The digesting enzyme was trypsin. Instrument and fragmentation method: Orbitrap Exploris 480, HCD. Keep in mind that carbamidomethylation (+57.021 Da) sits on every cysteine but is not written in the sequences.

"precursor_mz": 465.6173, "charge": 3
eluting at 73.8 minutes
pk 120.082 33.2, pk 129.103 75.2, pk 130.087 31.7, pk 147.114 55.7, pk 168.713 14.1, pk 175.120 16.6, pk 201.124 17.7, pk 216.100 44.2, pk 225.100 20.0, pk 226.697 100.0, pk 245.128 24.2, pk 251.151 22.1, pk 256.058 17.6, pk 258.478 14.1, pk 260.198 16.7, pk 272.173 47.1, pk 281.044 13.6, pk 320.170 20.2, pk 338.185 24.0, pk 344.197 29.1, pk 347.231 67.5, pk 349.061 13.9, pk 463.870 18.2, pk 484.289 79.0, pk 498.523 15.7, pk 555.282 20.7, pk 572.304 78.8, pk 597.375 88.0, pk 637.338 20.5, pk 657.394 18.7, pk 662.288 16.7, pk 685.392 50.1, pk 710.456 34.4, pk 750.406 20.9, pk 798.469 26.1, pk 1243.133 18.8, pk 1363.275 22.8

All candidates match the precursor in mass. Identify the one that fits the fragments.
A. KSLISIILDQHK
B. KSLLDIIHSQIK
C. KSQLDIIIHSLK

The answer is C. The b and y ions that match come to 1 for A, 2 for B and 10 for C.

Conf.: very strong
Identified fragments: y5 (597.375); y4 (484.289); b5 (572.304); y1-18 (129.103); y3 (347.231); y1 (147.114); b6 (685.392); internal SQ (216.100); y6 (710.456); y1-17 (130.087); b3 (344.197); b7 (798.469); internal IHS (338.185); internal IH (251.151); b5-17 (555.282); internal IHS-18 (320.170); internal HS (225.100); a6 (657.394); internal SL (201.124); y2 (260.198)